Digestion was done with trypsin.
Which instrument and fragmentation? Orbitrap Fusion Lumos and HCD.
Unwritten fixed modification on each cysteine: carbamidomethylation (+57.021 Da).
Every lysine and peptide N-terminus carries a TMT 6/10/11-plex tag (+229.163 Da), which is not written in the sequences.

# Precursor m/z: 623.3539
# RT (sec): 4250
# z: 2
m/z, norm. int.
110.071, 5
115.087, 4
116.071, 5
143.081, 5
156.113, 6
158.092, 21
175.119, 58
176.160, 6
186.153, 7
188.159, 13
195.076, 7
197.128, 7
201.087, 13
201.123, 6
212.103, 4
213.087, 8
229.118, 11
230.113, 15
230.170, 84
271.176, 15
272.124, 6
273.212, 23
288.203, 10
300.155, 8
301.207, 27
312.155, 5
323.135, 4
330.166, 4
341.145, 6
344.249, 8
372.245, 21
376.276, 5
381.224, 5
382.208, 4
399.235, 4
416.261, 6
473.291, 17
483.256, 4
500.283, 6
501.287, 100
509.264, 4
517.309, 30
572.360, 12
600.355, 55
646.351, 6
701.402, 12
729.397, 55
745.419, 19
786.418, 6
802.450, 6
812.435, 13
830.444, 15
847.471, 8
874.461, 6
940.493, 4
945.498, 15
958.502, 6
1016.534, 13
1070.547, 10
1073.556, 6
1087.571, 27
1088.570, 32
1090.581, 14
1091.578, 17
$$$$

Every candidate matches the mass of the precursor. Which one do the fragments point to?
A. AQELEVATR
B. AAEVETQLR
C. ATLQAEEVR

B. The b and y ion matches total 3 for A, 15 for B and 3 for C.

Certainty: 0.99
Assignments: [(175.119, "y1"), (288.203, "y2"), (416.261, "y3"), (517.309, "y4"), (646.351, "y5"), (745.419, "y6"), (874.461, "y7"), (945.498, "y8"), (301.207, "b1"), (372.245, "b2"), (501.287, "b3"), (600.355, "b4"), (729.397, "b5"), (830.444, "b6"), (958.502, "b7"), (158.092, "y1-NH3"), (271.176, "y2-NH3"), (399.235, "y3-NH3"), (500.283, "y4-NH3"), (812.435, "b6-H2O"), (940.493, "b7-H2O"), (273.212, "a1"), (344.249, "a2"), (473.291, "a3"), (572.360, "a4"), (701.402, "a5"), (802.450, "a6"), (201.087, "int. AE"), (201.123, "int. EV-CO"), (212.103, "int. TQ-H2O"), (229.118, "int. EV"), (230.113, "int. TQ"), (300.155, "int. AEV"), (312.155, "int. VET-H2O"), (330.166, "int. VET"), (230.170, "cleaved tag")]